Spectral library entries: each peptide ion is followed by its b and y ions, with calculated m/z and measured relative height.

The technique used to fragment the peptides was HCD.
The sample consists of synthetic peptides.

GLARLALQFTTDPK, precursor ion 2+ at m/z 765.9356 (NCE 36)
mz=147.113 ab=160 ion=y1
mz=242.150 ab=20 ion=b3
mz=244.166 ab=999 ion=y2
mz=359.193 ab=30 ion=y3
mz=398.251 ab=30 ion=b4
mz=412.261 ab=20 ion=b8^2
mz=460.240 ab=20 ion=y4
mz=561.288 ab=20 ion=y5
mz=582.372 ab=30 ion=b6
mz=695.456 ab=60 ion=b7
mz=823.515 ab=120 ion=b8
mz=970.583 ab=50 ion=b9
mz=1020.536 ab=10 ion=y9
mz=1071.631 ab=20 ion=b10
mz=1172.679 ab=30 ion=b11
mz=1287.706 ab=849 ion=b12

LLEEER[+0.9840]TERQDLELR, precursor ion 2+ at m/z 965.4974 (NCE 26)
mz=175.119 ab=230 ion=y1
mz=227.175 ab=30 ion=b2
mz=288.203 ab=789 ion=y2
mz=530.330 ab=999 ion=y4
mz=614.303 ab=30 ion=b5
mz=645.357 ab=30 ion=y5
mz=658.849 ab=250 ion=y10^2
mz=723.371 ab=260 ion=y11^2
mz=773.415 ab=30 ion=y6
mz=787.892 ab=260 ion=y12^2
mz=821.900 ab=40 ion=b13^2
mz=852.413 ab=40 ion=y13^2
mz=929.516 ab=230 ion=y7
mz=1159.607 ab=20 ion=y9
mz=1285.638 ab=30 ion=b10
mz=1400.665 ab=320 ion=b11
mz=1642.792 ab=170 ion=b13

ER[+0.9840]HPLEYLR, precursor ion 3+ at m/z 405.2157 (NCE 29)
mz=175.119 ab=360 ion=y1
mz=226.137 ab=60 ion=y3^2
mz=288.203 ab=490 ion=y2
mz=395.727 ab=210 ion=y6^2
mz=424.194 ab=50 ion=b3
mz=451.266 ab=999 ion=y3
mz=464.256 ab=130 ion=y7^2
mz=580.309 ab=649 ion=y4
mz=693.393 ab=270 ion=y5
mz=790.446 ab=899 ion=y6